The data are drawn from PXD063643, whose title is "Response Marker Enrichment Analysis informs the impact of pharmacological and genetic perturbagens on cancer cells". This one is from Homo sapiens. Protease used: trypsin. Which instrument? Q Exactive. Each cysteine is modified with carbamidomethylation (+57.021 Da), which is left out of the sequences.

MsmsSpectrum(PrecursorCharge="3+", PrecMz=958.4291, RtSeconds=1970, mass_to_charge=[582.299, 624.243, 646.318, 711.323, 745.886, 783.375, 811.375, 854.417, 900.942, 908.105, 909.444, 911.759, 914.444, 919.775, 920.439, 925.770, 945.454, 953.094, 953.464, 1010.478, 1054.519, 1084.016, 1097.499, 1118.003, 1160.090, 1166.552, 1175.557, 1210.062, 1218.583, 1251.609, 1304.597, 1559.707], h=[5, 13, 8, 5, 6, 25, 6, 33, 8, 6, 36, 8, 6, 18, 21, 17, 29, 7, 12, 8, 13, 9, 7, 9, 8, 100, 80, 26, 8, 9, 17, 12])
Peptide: RAPSTS[Phospho]PSFEGTQETYTVAHEENVR
How sure: 0.45
Other contenders: RAPS[Phospho]TSPSFEGTQETYTVAHEENVR (0.10); RAPSTSPSFEGTQET[Phospho]YTVAHEENVR (0.10); RAPSTSPSFEGTQETY[Phospho]TVAHEENVR (0.10); another sequence or form (0.25)
Identified fragments for the first candidate: 582.299 (b6-H3PO4), 646.318 (y5), 783.375 (y6), 854.417 (y7), 925.770 (precursor-H3PO4+++), 953.464 (y8), 1054.519 (y9), 1097.499 (y19++)